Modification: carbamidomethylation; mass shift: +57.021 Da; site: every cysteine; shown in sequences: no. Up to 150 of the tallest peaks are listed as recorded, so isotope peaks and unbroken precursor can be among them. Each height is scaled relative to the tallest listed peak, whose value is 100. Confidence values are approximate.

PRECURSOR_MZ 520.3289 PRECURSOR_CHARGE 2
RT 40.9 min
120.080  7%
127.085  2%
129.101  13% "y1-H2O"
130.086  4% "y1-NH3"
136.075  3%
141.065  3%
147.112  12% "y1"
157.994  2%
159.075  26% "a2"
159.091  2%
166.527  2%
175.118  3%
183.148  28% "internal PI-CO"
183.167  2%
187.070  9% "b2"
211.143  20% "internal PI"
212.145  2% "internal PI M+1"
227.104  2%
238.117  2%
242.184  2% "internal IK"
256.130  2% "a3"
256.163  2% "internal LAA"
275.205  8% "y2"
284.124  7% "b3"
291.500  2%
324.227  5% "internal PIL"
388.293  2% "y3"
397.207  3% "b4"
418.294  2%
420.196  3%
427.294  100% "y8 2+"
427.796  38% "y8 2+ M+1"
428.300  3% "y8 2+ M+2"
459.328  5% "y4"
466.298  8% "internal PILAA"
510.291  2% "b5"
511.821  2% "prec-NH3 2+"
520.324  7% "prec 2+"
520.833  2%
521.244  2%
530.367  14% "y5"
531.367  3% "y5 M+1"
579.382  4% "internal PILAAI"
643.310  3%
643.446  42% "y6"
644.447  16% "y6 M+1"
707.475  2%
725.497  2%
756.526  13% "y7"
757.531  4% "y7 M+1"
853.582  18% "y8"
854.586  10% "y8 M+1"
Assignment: DAPILAAIKK
How sure: 0.99
Alternatives: nothing close
Chemical formula: C48H86N12O13
Calculated mass: 1038.6437 Da
Explained intensity: 90%
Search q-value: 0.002
Species: Caenorhabditis elegans
Termini: one end was not made by the enzyme
Order taken from the database: D1-A2

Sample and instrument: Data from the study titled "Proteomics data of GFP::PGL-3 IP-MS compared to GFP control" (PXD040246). The sample under study is from Caenorhabditis elegans. Sample details: material: embryos; treatment: heat stress (26 °C); extract: GFP-Trap immunoprecipitation. Proteolysis: trypsin. MS2 spectra: HCD, acquired on Orbitrap Exploris 480.